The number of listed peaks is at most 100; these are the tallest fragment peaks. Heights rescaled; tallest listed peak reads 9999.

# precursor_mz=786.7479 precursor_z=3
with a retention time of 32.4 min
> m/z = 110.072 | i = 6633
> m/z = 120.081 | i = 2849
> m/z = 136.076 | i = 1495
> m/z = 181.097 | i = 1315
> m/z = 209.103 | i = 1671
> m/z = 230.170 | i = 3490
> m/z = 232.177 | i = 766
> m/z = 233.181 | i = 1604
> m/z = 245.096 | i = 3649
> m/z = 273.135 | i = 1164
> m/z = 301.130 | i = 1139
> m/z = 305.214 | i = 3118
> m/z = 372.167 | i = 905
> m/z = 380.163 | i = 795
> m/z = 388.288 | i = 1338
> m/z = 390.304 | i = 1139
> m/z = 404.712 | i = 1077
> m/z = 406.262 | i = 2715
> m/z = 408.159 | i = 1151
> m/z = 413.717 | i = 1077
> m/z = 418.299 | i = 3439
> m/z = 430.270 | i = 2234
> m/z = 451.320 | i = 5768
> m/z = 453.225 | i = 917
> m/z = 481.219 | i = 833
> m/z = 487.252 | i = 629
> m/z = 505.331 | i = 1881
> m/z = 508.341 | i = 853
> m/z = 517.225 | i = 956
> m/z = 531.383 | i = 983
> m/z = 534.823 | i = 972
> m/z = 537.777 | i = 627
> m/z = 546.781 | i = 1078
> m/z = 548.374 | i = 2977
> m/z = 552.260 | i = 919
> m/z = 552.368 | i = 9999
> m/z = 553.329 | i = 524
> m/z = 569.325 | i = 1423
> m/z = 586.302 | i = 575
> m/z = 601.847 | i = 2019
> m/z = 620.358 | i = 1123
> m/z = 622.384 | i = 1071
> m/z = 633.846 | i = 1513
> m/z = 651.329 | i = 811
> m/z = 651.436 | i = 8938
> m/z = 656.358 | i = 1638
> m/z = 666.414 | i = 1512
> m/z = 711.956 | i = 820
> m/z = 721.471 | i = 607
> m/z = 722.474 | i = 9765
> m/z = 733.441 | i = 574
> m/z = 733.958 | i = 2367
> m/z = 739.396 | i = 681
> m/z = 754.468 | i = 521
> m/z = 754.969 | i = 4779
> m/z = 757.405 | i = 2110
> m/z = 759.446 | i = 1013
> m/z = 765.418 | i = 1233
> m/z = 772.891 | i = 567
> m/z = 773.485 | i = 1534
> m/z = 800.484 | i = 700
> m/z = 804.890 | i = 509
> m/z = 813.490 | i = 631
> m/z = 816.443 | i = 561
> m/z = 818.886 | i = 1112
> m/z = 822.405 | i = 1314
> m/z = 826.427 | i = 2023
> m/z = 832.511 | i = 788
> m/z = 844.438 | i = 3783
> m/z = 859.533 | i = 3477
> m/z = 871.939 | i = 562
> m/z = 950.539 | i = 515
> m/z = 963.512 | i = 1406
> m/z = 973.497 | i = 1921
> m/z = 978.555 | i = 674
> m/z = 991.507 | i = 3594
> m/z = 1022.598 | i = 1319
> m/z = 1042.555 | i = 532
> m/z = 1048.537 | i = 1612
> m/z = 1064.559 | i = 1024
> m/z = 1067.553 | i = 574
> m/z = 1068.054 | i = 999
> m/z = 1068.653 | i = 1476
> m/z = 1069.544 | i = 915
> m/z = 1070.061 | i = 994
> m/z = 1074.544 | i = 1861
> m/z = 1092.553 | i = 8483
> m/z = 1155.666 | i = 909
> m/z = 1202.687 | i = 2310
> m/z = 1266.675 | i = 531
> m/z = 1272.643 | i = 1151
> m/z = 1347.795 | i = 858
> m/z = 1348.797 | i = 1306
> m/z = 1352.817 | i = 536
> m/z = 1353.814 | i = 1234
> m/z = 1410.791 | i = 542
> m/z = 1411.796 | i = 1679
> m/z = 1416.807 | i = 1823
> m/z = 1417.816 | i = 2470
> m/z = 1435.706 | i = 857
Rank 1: [TMTpro]-TYSTSFTPM[Oxidation]YHAVTK[TMTpro]
How sure: near certain, 99%
Other candidates: none found
Error: -0.2 ppm | Cleavages seen: 13 of 14 | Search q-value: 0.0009 | Taxon: Homo sapiens
Fragment ions:
y1	451.320
y2	552.368
y3	651.436
y4	722.474
y5	859.533
y5++	430.270
y6	1022.598
y8	1266.675
y8++	633.846
b1	406.262
b2	569.325
b3	656.358
b4	757.405
b5	844.438
b6	991.507
b7	1092.553
b11++	818.886
y8-CH4SO	1202.687
y8-CH4SO++	601.847
b4-H2O	739.396
b5-H2O	826.427
b6-H2O	973.497
b7-H2O	1074.544
b9-CH4SO	1272.643
b10-CH4SO	1435.706
a5	816.443
a6	963.512
a7	1064.559
prec-CH4SO+++	765.418
internal HA	209.103
internal PM[Oxidation]	245.096
internal YH-CO	273.135
internal YH	301.130
internal YHA	372.167
internal PM[Oxidation]Y	408.159
H immonium	110.072
F immonium	120.081
Y immonium	136.076
cleaved tag	305.214

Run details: Source species: Homo sapiens. Proteins were digested with trypsin. Instrument: Q Exactive HF (fragmentation by HCD).